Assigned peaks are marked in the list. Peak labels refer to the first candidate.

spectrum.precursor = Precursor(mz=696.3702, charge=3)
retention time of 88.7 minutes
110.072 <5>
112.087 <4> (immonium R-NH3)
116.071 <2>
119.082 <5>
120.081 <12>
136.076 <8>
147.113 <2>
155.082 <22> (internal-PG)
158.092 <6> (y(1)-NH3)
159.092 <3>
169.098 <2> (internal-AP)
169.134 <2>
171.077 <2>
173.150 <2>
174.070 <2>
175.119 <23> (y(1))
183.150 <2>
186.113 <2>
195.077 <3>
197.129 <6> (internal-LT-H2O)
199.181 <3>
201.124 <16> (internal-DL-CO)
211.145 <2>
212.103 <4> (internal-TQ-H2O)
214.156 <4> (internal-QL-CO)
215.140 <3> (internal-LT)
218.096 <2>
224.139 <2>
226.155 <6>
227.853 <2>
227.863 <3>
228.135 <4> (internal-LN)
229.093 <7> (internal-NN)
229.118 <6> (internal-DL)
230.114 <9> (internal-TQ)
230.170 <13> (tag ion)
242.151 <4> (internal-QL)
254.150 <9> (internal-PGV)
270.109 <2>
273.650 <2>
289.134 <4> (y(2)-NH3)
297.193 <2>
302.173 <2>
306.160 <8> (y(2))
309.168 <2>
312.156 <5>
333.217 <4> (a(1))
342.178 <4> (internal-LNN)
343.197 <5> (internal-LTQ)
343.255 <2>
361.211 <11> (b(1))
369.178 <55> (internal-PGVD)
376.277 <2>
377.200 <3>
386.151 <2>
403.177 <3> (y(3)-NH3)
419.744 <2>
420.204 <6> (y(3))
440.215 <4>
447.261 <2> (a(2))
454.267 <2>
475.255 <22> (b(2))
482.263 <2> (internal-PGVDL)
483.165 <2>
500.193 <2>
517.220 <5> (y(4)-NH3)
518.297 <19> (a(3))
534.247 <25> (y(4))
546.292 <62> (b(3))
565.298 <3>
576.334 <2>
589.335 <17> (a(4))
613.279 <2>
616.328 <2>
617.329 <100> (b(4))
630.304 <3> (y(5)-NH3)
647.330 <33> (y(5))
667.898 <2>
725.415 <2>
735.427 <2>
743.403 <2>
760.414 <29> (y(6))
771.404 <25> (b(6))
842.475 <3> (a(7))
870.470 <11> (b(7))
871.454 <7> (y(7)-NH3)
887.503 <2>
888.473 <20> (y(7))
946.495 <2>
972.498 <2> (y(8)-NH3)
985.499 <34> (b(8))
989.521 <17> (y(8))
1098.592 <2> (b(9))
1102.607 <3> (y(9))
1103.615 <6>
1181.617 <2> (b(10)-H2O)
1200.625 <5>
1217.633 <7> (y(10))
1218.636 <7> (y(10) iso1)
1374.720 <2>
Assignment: [TMT6plex]-MNAAPGVDLTQLLNNMR (prob. 99%)
Calculated monoisotopic mass: 2086.0866 Da | Mass error: +1.0 ppm | Bond coverage: 15 of 16 | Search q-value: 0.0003 | Protein's organism: Homo sapiens | Observed mass: 2086.089 Da | Termini: one end was not made by the enzyme

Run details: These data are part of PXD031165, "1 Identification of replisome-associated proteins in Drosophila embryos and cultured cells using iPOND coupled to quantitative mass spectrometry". This one is from Drosophila melanogaster. Recorded for this sample: extract: iPOND streptavidin pull-down of EdU-labelled nascent chromatin; multiplexed conditions: EdU pulse and thymidine chase replicates. The enzyme used for digestion was trypsin. Fragmentation by HCD.